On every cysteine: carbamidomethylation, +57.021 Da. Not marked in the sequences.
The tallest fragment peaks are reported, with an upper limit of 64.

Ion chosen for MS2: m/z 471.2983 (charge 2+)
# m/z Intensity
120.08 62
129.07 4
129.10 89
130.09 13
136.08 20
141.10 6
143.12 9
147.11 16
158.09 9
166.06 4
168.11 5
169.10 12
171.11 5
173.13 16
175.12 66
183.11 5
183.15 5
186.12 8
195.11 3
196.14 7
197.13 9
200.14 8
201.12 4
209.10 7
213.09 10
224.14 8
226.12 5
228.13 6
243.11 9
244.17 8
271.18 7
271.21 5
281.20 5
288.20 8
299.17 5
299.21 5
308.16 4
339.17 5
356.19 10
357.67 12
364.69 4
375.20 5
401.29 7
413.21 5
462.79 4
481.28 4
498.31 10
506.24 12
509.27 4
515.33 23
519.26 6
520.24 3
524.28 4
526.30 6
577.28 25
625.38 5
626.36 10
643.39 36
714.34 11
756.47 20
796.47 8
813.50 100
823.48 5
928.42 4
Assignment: KGIQNLIR
Reliability: confident, 99%
Mods: none
Molecular formula: C41H76N14O11
Monoisotopic mass: 940.5818 Da
Matched intensity: 50%
Backbone bonds with an ion: 7 of 7
From protein: Small ribosomal subunit protein uS4 (rpsD, Q73LC2)
Location: 148-155
Observed mass: 940.582 Da
Labelled peaks: {"143.12": "int. GI-28", "158.09": "y1-17", "168.11": "b2-18", "169.10": "b2-17", "171.11": "int. GI", "175.12": "y1", "186.12": "b2", "200.14": "int. NL-28", "228.13": "int. NL", "243.11": "int. QN", "271.18": "y2-17", "271.21": "a3", "281.20": "b3-18", "288.20": "y2", "299.17": "int. GIQ", "299.21": "b3", "356.19": "int. IQN", "401.29": "y3", "413.21": "int. GIQN", "462.79": "p-17^2+", "498.31": "y4-17", "515.33": "y4", "524.28": "b5-17", "626.36": "y5-17", "643.39": "y5", "756.47": "y6", "796.47": "y7-17", "813.50": "y7"}
Looks chimeric with: QLM[Oxidation]PDVHAMAER/3 at m/z 471.89, with y3 375.20, y4 506.24, y5 577.28, y6 714.34

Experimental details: Material from Treponema denticola ATCC 35405 was analysed. Recorded for this sample: strain: ATCC 35405. Enzyme used for proteolysis: trypsin. Which instrument and fragmentation? Q Exactive and HCD.